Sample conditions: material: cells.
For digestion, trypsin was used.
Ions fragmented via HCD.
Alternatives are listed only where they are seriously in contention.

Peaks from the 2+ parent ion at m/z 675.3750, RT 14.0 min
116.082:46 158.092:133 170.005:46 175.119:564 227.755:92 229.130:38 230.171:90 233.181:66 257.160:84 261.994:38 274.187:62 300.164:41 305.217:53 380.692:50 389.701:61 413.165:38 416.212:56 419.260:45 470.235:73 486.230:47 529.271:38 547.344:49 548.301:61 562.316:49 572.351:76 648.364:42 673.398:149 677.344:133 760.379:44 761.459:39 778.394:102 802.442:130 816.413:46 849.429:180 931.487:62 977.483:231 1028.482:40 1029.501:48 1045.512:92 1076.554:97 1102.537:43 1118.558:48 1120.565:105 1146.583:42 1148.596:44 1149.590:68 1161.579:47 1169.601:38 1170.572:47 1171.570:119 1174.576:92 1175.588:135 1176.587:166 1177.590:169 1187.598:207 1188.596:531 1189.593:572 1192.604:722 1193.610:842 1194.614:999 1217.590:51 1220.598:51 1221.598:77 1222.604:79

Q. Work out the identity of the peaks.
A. y1-NH3 (158.092) | y1 (175.119) | y2-NH3 (257.160) | y2 (274.187) | whole tag (305.217) | b1 (419.260) | b2 (548.301) | y5 (572.351) | y6 (673.398) | b3 (677.344) | b4-H2O (760.379) | b4 (778.394) | y7 (802.442) | b5 (849.429) | y8 (931.487) | b6 (977.483) | b7 (1076.554)

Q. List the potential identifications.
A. [+304.2071]-NEETAQVVR [99%]